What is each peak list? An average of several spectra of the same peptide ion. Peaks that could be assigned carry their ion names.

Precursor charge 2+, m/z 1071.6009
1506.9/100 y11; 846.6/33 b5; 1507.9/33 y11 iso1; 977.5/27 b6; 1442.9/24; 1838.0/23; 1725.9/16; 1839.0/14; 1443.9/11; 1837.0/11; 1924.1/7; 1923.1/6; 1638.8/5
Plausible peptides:
  [+304.2054]-ISMPIMVAPTAM[+15.9949]QK[+304.2054] 55%
  [+304.2054]-ISMPIM[+15.9949]VAPTAMQK[+304.2054] 5%
These differ only in where the modification sits.

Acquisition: Material from Arabidopsis thaliana was analysed. Fragmentation used: CID. Fragment tolerance: 0.5 m/z.